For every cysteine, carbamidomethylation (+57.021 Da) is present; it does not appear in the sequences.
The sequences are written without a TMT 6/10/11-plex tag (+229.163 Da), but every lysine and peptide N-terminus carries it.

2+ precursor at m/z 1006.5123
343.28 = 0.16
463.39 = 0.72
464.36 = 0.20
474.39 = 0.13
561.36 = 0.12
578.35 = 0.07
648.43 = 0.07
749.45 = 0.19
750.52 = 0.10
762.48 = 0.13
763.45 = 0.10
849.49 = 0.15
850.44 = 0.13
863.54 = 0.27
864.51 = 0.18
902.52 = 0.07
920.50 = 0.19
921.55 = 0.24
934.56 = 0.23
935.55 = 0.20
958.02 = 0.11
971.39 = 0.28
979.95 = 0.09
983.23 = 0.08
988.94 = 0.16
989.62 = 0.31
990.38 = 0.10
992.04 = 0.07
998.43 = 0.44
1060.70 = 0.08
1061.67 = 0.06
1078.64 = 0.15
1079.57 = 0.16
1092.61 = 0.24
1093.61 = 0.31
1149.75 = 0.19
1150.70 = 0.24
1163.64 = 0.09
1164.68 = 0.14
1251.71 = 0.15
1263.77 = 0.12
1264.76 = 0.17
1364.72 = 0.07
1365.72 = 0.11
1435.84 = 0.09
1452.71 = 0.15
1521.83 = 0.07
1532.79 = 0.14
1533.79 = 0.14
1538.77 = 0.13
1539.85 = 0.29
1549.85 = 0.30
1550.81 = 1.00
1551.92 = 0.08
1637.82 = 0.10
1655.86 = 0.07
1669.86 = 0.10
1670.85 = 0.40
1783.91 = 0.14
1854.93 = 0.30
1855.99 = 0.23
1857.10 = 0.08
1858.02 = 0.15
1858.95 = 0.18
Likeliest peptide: IMSSNSASAANGNDSK
Reliability: confident
Mods: only the fixed ones; Mass error: +2.7 ppm; Matched intensity: 47%; Cleavages seen: 12 of 15; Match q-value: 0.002; Protein: Polypyrimidine tract-binding protein 1 (PTBP1, P26599); Observed mass: 2011.010 Da
Peak labels:
343.28 = 0.16 (b1+)
463.39 = 0.72 (y2+)
464.36 = 0.20 (y2+ iso1)
474.39 = 0.13 (b2+)
561.36 = 0.12 (b3+)
578.35 = 0.07 (y3+)
648.43 = 0.07 (b4+)
749.45 = 0.19 (y5+)
750.52 = 0.10 (y5+ iso1)
762.48 = 0.13 (b5+)
763.45 = 0.10 (?)
849.49 = 0.15 (b6+)
850.44 = 0.13 (?)
863.54 = 0.27 (y6+)
864.51 = 0.18 (y6+ iso1)
902.52 = 0.07 (b7-H2O+)
920.50 = 0.19 (b7+)
921.55 = 0.24 (?)
934.56 = 0.23 (y7+)
935.55 = 0.20 (?)
958.02 = 0.11 (?)
971.39 = 0.28 (?)
979.95 = 0.09 (?)
983.23 = 0.08 (?)
988.94 = 0.16 (?)
989.62 = 0.31 (b8-H2O+)
990.38 = 0.10 (?)
992.04 = 0.07 (?)
998.43 = 0.44 (precursor-NH3++)
1060.70 = 0.08 (b9-H2O+)
1061.67 = 0.06 (?)
1078.64 = 0.15 (b9+)
1079.57 = 0.16 (?)
1092.61 = 0.24 (y9+)
1093.61 = 0.31 (?)
1149.75 = 0.19 (b10+)
1150.70 = 0.24 (?)
1163.64 = 0.09 (y10+)
1164.68 = 0.14 (?)
1251.71 = 0.15 (?)
1263.77 = 0.12 (b11+)
1264.76 = 0.17 (?)
1364.72 = 0.07 (y12+)
1365.72 = 0.11 (?)
1435.84 = 0.09 (?)
1452.71 = 0.15 (?)
1521.83 = 0.07 (?)
1532.79 = 0.14 (b14-NH3+)
1533.79 = 0.14 (b14-NH3+ iso1)
1538.77 = 0.13 (y14+)
1539.85 = 0.29 (?)
1549.85 = 0.30 (b14+)
1550.81 = 1.00 (?)
1551.92 = 0.08 (?)
1637.82 = 0.10 (?)
1655.86 = 0.07 (?)
1669.86 = 0.10 (y15+)
1670.85 = 0.40 (?)
1783.91 = 0.14 (?)
1854.93 = 0.30 (?)
1855.99 = 0.23 (?)
1857.10 = 0.08 (?)
1858.02 = 0.15 (?)
1858.95 = 0.18 (?)

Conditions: This sample is of Homo sapiens origin. The sample: run type: fraction series; strain: Jurkat; material: cells; health: T-cell acute lymphoblastic leukemia cell line; time: 4 hours; tmt channels: vehicle (DMSO) x3, ALV1 1 µM, ALV2 1 µM; fraction: 12. Digestion enzyme: trypsin. The measurements used Orbitrap Fusion Lumos as the mass spectrometer and CID for fragmentation. Fragments were measured at unit resolution, so match them within 0.5 m/z.